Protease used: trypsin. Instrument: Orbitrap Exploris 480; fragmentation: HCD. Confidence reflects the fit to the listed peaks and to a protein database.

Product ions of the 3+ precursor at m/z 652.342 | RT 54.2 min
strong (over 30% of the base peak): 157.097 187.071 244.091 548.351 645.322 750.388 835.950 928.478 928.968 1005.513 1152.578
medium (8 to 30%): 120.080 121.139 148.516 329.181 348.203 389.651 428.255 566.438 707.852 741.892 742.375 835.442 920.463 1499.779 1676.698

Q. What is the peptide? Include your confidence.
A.
1. VGEGLPIHFNNNDLIFR [near certain]

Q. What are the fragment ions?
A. [(548.35, "y4"), (1005.51, "y8"), (1152.58, "y9"), (645.32, "y10²⁺"), (1499.78, "y12"), (750.39, "y12²⁺"), (835.44, "y14²⁺"), (928.48, "y16²⁺"), (157.10, "b2"), (187.07, "internal GE"), (244.09, "internal GEG"), (348.20, "internal PIH"), (120.08, "imm. F"), (835.95, "y14²⁺ 13C")]

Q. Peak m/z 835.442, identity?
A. You are looking at y14²⁺ at m/z 835.442, which corresponds to the last 14 residues (GLPIHFNNNDLIFR), charge 2+.

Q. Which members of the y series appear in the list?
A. y4, y8, y9, y10, y12, y14 and y16.

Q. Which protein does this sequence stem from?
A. RNase NYN domain-containing protein (CELE_M01E5.3, A5JYZ2), residues 317 to 333.